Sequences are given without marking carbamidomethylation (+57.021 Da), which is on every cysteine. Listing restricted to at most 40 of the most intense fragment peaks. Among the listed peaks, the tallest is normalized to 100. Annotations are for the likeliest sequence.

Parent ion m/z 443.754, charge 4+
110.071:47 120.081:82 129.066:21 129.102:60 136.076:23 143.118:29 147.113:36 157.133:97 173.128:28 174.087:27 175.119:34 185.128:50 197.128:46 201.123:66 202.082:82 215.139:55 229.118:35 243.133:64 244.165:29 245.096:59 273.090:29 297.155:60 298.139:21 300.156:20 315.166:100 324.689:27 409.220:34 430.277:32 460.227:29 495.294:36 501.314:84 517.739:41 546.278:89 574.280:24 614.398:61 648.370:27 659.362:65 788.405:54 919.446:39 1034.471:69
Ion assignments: imm. F 120.081 | y1-H2O 129.102 | y1 147.113 | a2 215.139 | b2 243.133 | y2 244.165 | y8++ 495.294 | y5 614.398
Possible sequences:
* EIIEQGIDLFNKKPK | fairly confident, 90%
Elemental formula: C81H134N20O24
Calculated monoisotopic mass: 1770.9880 Da
Intensity explained: 22%
Measured neutral mass: 1770.987 Da
Stretches of unproven order: E1-I2, I3-I7, D8-F10, N11-K13
Apparently also in the isolation window: LALDMEIHAYR (3+), giving y1 175.119 | b2 185.128 | y3 409.220 | y4 546.278 | y5 659.362 | y6 788.405 | y7 919.446 | y8 1034.471

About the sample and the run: The sample was obtained from Mus musculus. Proteins were cut into peptides with trypsin. Instrument: Orbitrap Exploris 480; fragmentation: HCD.